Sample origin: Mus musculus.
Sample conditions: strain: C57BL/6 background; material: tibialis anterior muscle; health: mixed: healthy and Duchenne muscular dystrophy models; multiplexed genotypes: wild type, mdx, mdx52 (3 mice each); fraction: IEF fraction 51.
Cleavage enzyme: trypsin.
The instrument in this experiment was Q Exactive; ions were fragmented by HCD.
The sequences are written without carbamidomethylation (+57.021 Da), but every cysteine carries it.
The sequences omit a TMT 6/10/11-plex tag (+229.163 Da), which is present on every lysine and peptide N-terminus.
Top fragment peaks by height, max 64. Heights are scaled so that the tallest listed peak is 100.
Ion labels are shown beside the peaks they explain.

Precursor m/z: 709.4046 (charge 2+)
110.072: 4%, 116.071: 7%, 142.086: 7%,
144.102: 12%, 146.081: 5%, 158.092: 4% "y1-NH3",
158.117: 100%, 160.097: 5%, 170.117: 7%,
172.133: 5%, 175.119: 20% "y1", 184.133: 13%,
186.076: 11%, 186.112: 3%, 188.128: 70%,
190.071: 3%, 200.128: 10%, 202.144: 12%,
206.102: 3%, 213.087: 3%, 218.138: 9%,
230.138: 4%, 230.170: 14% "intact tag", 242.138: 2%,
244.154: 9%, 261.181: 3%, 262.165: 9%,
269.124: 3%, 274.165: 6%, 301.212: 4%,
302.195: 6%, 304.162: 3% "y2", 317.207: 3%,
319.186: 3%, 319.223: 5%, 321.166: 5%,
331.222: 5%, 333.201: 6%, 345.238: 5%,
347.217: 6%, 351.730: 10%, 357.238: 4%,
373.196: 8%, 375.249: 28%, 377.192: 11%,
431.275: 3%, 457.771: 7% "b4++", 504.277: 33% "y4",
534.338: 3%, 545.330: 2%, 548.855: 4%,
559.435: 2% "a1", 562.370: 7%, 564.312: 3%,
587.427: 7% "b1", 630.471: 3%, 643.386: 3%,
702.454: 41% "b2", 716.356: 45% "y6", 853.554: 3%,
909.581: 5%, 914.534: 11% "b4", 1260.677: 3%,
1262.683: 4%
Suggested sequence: KDPDVTER (probable)
PTMs: only the fixed ones | Calculated mass: 1416.7978 Da | Matched intensity: 28% | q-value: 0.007 | Protein: Supervillin (Svil, Q8K4L3) | Position in protein: 136-143 | Protein's organism: Mus musculus | Neutral mass: 1416.795 Da | Residues the ladder does not order: P3-D4, V5-T6